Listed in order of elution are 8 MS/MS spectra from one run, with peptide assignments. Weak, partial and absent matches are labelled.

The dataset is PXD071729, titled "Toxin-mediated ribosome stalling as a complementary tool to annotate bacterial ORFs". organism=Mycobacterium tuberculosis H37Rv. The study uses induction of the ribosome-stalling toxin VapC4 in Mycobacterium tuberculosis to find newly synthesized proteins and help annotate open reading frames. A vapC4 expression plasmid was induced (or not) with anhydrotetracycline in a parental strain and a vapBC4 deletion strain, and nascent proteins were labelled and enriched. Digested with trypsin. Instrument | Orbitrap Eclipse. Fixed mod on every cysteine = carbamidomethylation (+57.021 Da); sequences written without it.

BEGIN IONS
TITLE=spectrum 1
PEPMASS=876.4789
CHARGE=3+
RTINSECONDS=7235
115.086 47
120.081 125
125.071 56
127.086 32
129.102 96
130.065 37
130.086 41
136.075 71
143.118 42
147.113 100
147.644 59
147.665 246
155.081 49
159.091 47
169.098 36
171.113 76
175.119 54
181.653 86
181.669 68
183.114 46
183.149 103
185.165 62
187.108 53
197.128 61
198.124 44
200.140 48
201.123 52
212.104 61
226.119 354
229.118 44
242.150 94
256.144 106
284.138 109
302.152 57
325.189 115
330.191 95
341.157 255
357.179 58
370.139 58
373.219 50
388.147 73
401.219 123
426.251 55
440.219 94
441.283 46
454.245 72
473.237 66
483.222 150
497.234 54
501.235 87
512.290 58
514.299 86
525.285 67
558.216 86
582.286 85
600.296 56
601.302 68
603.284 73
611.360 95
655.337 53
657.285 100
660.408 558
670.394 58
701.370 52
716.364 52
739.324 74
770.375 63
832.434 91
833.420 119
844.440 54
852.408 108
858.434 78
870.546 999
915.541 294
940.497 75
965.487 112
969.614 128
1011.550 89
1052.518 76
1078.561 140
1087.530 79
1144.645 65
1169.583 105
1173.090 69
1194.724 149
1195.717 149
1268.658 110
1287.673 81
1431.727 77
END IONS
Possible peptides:
1) GDNTLVQFEITVDPQVPLPGFVLK isolated at M+1 0.90
Peak annotations: y1+ at 147.113, y6+ at 660.408, y8+ at 870.546, y9+ at 969.614, y11+ at 1194.724, b4+ at 388.147, b5+ at 501.235, b6+ at 600.296, y1-H2O+ at 129.102, y1-NH3+ at 130.086, b4-H2O+ at 370.139, b5-H2O+ at 483.222, b6-H2O+ at 582.286, a5+ at 473.237, int(PGF) at 302.152, int(PQV) at 325.189, int(PGFV) at 401.219, int(PLPGF) at 512.290, int(PGFVL) at 514.299, int(PLPGFV) at 611.360, imm. F at 120.081, b6+ M+1 at 601.302, y11+ M+1 at 1195.717

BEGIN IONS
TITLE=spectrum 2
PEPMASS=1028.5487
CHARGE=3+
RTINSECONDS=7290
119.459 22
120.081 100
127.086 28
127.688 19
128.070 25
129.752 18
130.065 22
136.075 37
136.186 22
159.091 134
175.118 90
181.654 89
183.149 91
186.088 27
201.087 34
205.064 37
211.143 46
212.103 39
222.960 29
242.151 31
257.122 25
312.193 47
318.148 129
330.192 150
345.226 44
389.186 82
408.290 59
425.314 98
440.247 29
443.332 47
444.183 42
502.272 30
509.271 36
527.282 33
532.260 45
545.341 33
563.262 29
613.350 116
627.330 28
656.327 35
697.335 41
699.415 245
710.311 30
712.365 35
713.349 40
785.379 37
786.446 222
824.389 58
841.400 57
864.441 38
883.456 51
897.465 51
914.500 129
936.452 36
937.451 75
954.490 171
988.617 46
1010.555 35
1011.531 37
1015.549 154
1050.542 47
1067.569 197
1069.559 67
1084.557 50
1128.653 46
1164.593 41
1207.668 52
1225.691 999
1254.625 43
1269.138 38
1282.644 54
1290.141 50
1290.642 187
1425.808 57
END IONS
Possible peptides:
1) ALANQVDELIWAEGFSLPLTQSPGTVAVR isolated at M+1 0.99
Peak annotations: y1+ at 175.118, y3+ at 345.226, y5+ at 545.341, y7+ at 699.415, y8+ at 786.446, y9+ at 914.500, y10+ at 1015.549, y11+ at 1128.653, y12+ at 1225.691, y12++ at 613.350, y14+ at 1425.808, b7+ at 712.365, b8+ at 841.400, b9+ at 954.490, b10+ at 1067.569, y9-NH3+ at 897.465, y12-H2O+ at 1207.668, b8-NH3+ at 824.389, b9-NH3+ at 937.451, b10-NH3+ at 1050.542, int(LP-CO) at 183.149, int(AN) at 186.088, int(AE) at 201.087, int(LP) at 211.143, int(PLT) at 312.193, int(PLTQ) at 440.247, int(PLTQS) at 527.282, imm. F at 120.081, imm. W at 159.091

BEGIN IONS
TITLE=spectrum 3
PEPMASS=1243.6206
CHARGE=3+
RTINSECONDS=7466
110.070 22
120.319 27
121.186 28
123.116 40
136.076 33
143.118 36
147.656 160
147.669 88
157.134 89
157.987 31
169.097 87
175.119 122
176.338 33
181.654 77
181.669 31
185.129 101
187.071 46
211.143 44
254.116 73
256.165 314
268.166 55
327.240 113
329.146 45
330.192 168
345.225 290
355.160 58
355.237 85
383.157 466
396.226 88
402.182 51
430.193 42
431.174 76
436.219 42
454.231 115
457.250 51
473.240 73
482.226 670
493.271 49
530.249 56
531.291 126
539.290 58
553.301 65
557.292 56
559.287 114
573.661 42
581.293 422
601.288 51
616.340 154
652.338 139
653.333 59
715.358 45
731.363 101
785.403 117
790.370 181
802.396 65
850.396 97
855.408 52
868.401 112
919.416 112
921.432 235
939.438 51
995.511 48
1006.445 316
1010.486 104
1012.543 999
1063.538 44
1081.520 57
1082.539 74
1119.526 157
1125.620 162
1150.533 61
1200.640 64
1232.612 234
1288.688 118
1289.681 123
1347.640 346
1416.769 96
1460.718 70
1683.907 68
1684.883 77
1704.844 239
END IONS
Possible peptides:
1) VN[Ammonia-loss]GEVVADTAAALCLQEASYPAVQYIPLADVVQDR 0.70
2) another sequence or form 0.30
Peak annotations: y1+ at 175.119, y5+ at 616.340, y6+ at 731.363, y7+ at 802.396, y9+ at 1012.543, y10+ at 1125.620, y11+ at 1288.688, y12+ at 1416.769, y15+ at 1683.907, b3+ at 254.116, b4+ at 383.157, b5+ at 482.226, b6+ at 581.293, b7+ at 652.338, b9+ at 868.401, b10+ at 939.438, b11+ at 1010.486, b12+ at 1081.520, y9-NH3+ at 995.511, y14-NH3++ at 785.403, b9-H2O+ at 850.396, b10-H2O+ at 921.432, a2+ at 169.097, a4+ at 355.160, a5+ at 454.231, a6+ at 553.301, int(AL-CO) at 157.134, int(AL) at 185.129, int(GE) at 187.071, int(IP) at 211.143, int(AAL) at 256.165, int(PAV) at 268.166, int(QEA) at 329.146, int(PAVQ) at 396.226, int(CLQ) at 402.182, int(PAVQY) at 559.287, imm. Y at 136.076, y11+ M+1 at 1289.681

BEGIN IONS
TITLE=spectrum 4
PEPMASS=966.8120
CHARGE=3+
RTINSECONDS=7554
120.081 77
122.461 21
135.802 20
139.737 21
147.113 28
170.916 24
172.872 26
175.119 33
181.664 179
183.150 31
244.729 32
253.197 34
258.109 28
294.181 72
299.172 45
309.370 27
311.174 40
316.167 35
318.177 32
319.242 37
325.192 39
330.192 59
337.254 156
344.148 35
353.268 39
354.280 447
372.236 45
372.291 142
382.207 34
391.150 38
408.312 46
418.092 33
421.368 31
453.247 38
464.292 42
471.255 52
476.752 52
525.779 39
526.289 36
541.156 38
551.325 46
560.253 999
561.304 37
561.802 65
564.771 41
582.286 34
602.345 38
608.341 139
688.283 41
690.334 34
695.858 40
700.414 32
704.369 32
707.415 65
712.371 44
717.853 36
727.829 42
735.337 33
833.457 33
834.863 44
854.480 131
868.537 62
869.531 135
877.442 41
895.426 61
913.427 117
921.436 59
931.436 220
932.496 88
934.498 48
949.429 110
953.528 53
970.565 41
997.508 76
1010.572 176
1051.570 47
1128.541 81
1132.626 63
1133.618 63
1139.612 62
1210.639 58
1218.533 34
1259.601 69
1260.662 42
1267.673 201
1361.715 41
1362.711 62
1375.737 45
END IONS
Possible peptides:
1) TAGGIATPADAAMMMQLGAEGVFVGSGIFK 0.99
Peak annotations: y1+ at 147.113, y2+ at 294.181, y4+ at 464.292, y5+ at 551.325, y6+ at 608.341, y7+ at 707.415, y8+ at 854.480, y9+ at 953.528, y10+ at 1010.572, y11+ at 1139.612, y12+ at 1210.639, y13+ at 1267.673, b6+ at 471.255, b12+ at 997.508, b13+ at 1128.541, b14+ at 1259.601, y11-H2O++ at 561.304, y11-NH3++ at 561.802, y17-NH3++ at 877.442, b5-H2O+ at 382.207, b6-H2O+ at 453.247, int(ADA) at 258.109, int(QLG) at 299.172, int(MMQ) at 391.150, imm. F at 120.081

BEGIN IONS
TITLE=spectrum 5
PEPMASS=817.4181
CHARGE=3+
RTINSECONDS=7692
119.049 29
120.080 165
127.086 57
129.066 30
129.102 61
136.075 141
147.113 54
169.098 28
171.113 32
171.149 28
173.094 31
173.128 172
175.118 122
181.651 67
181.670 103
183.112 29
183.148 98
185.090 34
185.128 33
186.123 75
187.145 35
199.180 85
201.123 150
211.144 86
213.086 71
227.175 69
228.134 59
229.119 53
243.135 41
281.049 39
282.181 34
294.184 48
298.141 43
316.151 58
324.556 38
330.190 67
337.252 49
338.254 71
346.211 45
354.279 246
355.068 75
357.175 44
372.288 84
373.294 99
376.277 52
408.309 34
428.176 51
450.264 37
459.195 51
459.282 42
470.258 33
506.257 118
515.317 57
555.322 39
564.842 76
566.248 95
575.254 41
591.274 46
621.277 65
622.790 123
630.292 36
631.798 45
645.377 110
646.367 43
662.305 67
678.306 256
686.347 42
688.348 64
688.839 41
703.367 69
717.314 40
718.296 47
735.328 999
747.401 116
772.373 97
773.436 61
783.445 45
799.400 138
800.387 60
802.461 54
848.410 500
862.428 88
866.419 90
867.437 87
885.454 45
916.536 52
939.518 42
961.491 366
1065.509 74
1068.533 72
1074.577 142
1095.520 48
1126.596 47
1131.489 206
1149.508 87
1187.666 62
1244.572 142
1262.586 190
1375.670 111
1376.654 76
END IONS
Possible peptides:
1) LSDDELVM[Oxidation]ETLLILIGGDETTR isolated at M+1 0.99
Peak annotations: y1+ at 175.118, y4+ at 506.257, y5+ at 621.277, y6+ at 678.306, y7+ at 735.328, y8+ at 848.410, y9+ at 961.491, y10+ at 1074.577, y11+ at 1187.666, b2+ at 201.123, b3+ at 316.151, b7+ at 772.373, b10+ at 1149.508, b11+ at 1262.586, b12+ at 1375.670, y7-H2O+ at 717.314, y7-NH3+ at 718.296, b2-H2O+ at 183.112, b3-H2O+ at 298.141, b10-H2O+ at 1131.489, b11-H2O+ at 1244.572, a2+ at 173.128, int(IG) at 171.113, int(LL-CO) at 199.180, int(LL) at 227.175, int(IGG) at 228.134, int(EL) at 243.135

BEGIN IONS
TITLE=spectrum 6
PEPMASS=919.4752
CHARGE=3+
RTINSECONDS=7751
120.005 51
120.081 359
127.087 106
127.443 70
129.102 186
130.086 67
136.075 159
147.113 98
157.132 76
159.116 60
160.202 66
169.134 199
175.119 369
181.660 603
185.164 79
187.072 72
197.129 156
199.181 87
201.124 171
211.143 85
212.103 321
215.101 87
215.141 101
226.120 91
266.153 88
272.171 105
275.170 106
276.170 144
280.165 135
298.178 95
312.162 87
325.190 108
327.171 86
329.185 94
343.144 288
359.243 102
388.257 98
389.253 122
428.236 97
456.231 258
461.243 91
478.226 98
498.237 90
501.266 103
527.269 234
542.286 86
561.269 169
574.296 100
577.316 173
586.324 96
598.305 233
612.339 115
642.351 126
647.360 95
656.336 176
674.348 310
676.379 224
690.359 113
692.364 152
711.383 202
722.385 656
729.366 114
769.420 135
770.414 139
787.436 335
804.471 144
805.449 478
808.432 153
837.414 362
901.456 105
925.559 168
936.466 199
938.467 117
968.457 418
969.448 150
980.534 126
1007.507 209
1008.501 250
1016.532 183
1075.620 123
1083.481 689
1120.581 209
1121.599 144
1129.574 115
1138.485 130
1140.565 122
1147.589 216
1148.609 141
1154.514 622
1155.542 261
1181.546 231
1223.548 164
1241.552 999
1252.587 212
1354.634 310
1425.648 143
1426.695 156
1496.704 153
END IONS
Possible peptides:
1) ADGQPVTVLVVDDEPVLAEMVSMALR isolated at M+2 0.85
2) another sequence or form 0.15
Peak annotations: y1+ at 175.119, y3+ at 359.243, y5+ at 577.316, y6+ at 676.379, y8+ at 936.466, y9+ at 1007.507, y10+ at 1120.581, b2+ at 187.072, b10+ at 980.534, y9+ M+1 at 1008.501

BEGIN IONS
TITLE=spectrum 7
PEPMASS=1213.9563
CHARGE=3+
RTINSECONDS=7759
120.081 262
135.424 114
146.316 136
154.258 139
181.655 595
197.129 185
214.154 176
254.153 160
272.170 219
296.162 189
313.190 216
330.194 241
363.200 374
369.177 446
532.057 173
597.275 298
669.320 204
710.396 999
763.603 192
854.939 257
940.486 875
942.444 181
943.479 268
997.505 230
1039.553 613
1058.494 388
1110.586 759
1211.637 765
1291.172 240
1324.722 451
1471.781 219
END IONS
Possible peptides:
1) QLAETSAEIDPGVDIDAITDLFLTAVTEPHISTR isolated at M+1 0.90
Peak annotations: y3+ at 363.200, y6+ at 710.396, y8+ at 940.486, y9+ at 1039.553, y10+ at 1110.586, y11+ at 1211.637, y12+ at 1324.722, y13+ at 1471.781, y24++ at 1291.172, b3+ at 313.190, b9+ at 943.479, b10+ at 1058.494, b3-NH3+ at 296.162, a2+ at 214.154, int(DPGV) at 369.177, imm. F at 120.081

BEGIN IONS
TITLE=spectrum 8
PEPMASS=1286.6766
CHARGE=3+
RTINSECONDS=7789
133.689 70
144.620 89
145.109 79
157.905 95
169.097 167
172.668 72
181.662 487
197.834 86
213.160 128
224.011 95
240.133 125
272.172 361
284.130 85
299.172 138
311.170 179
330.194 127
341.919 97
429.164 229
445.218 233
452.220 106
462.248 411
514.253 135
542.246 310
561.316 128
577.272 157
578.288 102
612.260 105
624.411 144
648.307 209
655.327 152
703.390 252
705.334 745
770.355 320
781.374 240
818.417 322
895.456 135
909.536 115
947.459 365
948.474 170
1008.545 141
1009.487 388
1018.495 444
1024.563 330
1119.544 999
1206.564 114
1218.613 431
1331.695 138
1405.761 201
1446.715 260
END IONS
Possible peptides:
1) LVLGQLGLDDPVNALPAAPDSELIDLVTAELGADW[Trp->Kynurenin]PR 0.40
2) another sequence or form 0.60
Peak annotations: y2+ at 272.172, y3+ at 462.248, y4+ at 577.272, y5+ at 648.307, y6+ at 705.334, y7+ at 818.417, y8+ at 947.459, y9+ at 1018.495, y10+ at 1119.544, y11+ at 1218.613, y12+ at 1331.695, y13+ at 1446.715, b2+ at 213.160, b6+ at 624.411, b9+ at 909.536, b10+ at 1024.563, b14+ at 1405.761, y3-NH3+ at 445.218, int(PA) at 169.097, int(PAA) at 240.133, int(LGQ) at 299.172, int(PVN) at 311.170, int(PDSE) at 429.164, int(PDSEL) at 542.246, int(PDSELI) at 655.327